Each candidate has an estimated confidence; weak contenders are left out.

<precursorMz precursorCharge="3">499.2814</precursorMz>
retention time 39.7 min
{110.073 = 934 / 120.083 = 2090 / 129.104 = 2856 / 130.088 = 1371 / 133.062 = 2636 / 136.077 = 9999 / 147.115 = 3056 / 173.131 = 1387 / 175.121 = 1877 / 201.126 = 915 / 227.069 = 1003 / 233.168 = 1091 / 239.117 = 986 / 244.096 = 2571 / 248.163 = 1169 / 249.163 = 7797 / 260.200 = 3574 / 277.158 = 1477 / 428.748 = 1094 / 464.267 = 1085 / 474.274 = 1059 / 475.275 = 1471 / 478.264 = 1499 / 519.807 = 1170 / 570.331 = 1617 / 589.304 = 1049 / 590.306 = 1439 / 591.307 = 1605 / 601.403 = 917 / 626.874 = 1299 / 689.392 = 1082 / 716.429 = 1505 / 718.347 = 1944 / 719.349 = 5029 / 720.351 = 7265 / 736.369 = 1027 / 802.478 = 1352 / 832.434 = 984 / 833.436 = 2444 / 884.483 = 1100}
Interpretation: DQITHVLADKDLK (99%)
Modifications: none; Elemental formula: C65H110N18O22; Calculated mass: 1494.8042 Da; Precursor error: +12.1 ppm; Intensity explained: 25%; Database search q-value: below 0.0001; Neutral mass: 1494.822 Da; Order not shown by the fragments: D1-Q2, H5-V6, A8-D11
Marked peaks: 110.073 imm. H; 129.104 y1-H2O; 130.088 y1-NH3; 147.115 y1; 227.069 b2-NH3; 244.096 b2; 260.200 y2; 519.807 y9++; 570.331 y10++; 626.874 y11++; 689.392 y6; 802.478 y7

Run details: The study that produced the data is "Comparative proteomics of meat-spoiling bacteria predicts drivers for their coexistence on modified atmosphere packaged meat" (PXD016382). Experimental condition: material: bacterial cells; medium: meat simulation medium; time: exponential growth phase. Enzymatic digestion was performed using trypsin. MS/MS on Q Exactive HF-X, fragmentation by HCD.